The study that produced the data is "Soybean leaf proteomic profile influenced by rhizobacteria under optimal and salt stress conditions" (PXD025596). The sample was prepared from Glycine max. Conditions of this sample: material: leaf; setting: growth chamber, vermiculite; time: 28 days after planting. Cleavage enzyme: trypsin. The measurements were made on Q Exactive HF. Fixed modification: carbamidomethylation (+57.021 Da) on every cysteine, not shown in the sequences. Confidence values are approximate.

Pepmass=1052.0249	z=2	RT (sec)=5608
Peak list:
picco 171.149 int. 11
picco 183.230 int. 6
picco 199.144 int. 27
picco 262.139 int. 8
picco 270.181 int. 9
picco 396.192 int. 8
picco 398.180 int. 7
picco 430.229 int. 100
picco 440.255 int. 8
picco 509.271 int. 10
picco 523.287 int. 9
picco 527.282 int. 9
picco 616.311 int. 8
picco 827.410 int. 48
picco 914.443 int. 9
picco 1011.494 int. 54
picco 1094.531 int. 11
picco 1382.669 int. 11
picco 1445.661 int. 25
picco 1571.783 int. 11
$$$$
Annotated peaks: y2 +DK = 262.139, y4 +PA = 430.229, y5 +W = 616.311, y7 +PN = 827.410, y8 +S = 914.443, y9 +P = 1011.494, y13 = 1445.661, b2 +VV = 199.144, b3 +A = 270.181, y10-CH4SO = 1094.531, b5-H2O = 440.255, b6-H2O = 527.282, a2 = 171.149, int(PNW) = 398.180
Likeliest peptide: VVATSSISSIM[+15.9949]PSPNWPADK
Match probability: 0.90
Mods: oxidation on M11 | Monoisotopic mass: 2102.0354 Da | Precursor error: -0.1 ppm | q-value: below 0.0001 | Precursor neutral mass: 2102.035 Da